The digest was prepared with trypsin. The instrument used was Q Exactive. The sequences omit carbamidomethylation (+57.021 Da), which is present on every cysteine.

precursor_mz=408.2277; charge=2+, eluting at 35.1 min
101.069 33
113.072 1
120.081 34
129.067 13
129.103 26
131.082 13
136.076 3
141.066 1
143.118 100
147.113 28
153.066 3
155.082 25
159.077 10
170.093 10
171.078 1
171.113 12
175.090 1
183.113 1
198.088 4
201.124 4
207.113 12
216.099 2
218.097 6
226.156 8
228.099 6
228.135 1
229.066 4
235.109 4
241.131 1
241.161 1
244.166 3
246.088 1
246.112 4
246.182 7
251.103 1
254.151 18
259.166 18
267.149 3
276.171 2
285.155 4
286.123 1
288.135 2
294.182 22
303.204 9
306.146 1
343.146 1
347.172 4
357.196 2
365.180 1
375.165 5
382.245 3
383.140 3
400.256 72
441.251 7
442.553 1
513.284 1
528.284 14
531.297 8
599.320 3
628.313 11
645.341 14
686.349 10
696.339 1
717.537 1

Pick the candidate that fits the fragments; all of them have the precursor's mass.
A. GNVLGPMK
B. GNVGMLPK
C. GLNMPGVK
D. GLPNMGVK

GLNMPGVK, listed as C.

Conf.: 99%
Identified fragments: 147.113 [y1+ +K], 246.182 [y2+ +V], 303.204 [y3+ +G], 400.256 [y4+ +P], 531.297 [y5+ +M], 645.341 [y6+ +N], 171.113 [b2+ +GL], 285.155 [b3+ +N], 129.103 [y1-H2O+], 382.245 [y4-H2O+], 628.313 [y6-NH3+], 267.149 [b3-H2O+], 143.118 [a2+], 155.082 [int(PG)], 228.135 [int(LN)], 254.151 [int(PGV)], 286.123 [int(MPG)], 343.146 [int(NMP)]
Further peaks fit a co-eluting peptide: GASASFFK (2+), giving 129.067 [b2+], 216.099 [b3+], 294.182 [y2+], 441.251 [y3+], 528.284 [y4+], 599.320 [y5+], 686.349 [y6+]